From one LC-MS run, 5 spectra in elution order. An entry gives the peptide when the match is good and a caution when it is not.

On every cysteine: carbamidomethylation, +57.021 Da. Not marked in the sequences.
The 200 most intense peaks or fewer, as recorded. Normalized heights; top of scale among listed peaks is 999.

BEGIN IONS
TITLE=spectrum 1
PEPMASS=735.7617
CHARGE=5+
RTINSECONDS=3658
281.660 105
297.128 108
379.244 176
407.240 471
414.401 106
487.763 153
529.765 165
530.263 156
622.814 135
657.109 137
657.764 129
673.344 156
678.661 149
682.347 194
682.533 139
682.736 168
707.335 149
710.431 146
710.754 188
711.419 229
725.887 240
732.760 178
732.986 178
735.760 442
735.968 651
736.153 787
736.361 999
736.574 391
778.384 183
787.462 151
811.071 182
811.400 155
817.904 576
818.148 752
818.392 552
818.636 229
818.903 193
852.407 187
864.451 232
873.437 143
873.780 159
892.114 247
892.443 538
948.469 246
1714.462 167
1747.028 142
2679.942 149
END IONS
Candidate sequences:
1) LGVHPLSCHGWVLGEHGDSSVPVWSGVNVAGVSLK with a calcium ion in place of two protons (+37.947 Da); the site is not settled | 0.40
Marked peaks: y26^3 iso1 892.44; b4 407.24; y26^3 892.11; y19^2 948.47; b8 864.45; y24^3 811.07; a4 379.24; b10^2 529.77; b10^2 iso1 530.26; y24^3 iso1 811.40; y8 787.46; b11^2 622.81

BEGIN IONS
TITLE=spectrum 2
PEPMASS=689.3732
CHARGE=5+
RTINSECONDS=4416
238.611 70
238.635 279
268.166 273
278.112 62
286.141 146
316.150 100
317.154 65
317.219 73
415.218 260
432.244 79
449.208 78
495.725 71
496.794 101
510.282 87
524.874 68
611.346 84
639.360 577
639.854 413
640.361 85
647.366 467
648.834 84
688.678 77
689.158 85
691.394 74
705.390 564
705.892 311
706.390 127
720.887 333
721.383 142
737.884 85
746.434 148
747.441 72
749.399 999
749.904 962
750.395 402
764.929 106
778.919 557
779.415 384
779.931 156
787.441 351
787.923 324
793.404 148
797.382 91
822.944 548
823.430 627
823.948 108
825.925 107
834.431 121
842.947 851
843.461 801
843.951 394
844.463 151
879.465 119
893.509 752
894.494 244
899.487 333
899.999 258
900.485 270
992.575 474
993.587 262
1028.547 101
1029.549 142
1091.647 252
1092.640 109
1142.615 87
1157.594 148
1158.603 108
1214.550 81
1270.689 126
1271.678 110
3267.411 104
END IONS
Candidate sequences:
1) VSVEIEKPREELFQLFGYGEVVFVSKDVAK as its M+1 isotope | 0.99
Marked peaks: y14^2 749.40; y14^2 iso1 749.90; b14^2 842.95; y8 893.51; y12^2 639.36; b12^2 705.39; b13^2 778.92; y15^2 822.94; y9 992.58; y6 647.37; b13^2 iso1 779.42; y13^2 720.89; b15^2 899.49; b12^2 iso1 705.89; b3-18 268.17; y9 iso1 993.59; b4 415.22; y10 1091.65; y7 746.43; internal-GEV 286.14; y13^2 iso1 721.38; b12^2 iso2 706.39; b14-17^2 834.43; y16^2 879.47; y9^2 496.79; internal-SVE 316.15; b5-18 510.28; b11^2 648.83; y4 432.24; y3 317.22; y7 iso1 747.44; internal-GYG 278.11

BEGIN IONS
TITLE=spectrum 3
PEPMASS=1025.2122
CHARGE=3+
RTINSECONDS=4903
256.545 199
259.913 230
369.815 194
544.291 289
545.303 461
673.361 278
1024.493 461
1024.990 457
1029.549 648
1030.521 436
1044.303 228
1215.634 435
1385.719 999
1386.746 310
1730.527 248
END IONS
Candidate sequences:
1) QQLKPYTVELMEQVGLSVQDLQEQLR as its M+1 isotope | 0.60
Marked peaks: y12 1385.72; y4 545.30; y10 1215.63; b9^2 544.29; y5 673.36

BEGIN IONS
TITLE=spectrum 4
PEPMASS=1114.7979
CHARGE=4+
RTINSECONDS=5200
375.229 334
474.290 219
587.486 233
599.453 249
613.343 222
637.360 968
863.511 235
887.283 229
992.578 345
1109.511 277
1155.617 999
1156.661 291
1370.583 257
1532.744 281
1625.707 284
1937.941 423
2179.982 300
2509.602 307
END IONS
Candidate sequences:
1) ALPVSYEKGEYFGFLETYGTHYSSSGSLGGLYELIYVLDK as its M+3 isotope | 0.60
Marked peaks: y9 1155.62; y5 637.36; y8 992.58; y3 375.23; y7 863.51; b6-18 613.34; y4 474.29

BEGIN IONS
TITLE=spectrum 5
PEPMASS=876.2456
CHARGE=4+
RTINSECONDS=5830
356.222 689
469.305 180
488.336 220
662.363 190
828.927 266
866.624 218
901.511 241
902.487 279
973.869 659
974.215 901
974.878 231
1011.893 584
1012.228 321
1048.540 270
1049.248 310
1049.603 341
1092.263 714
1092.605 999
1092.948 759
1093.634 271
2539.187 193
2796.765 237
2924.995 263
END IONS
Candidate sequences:
1) ILELLTLIRPNAVALVDAFDFKDMTLGSVLGR as its M+1 isotope | 0.85
Marked peaks: y30^3 iso1 1092.61; y30^3 iso2 1092.95; y30^3 1092.26; b3 356.22; y27^3 973.87; y29^3 1049.25; y25^3 902.49; y10 1048.54; y15^2 828.93; y12^2 662.36; b4 469.31

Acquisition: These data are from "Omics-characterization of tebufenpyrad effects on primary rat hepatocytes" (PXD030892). Species of origin: Rattus norvegicus. Cells lysed in IP lysis buffer; media proteins acetone-precipitated; urea denaturation, TCEP reduction, iodoacetamide alkylation, trypsin digestion, C18 tip desalting; LC-MS/MS on Q Exactive. Experimental condition: treatment: vehicle (DMSO); dose: 0 µM (1% DMSO); time: 24 h. Proteins were cut into peptides with trypsin. Measured on Q Exactive.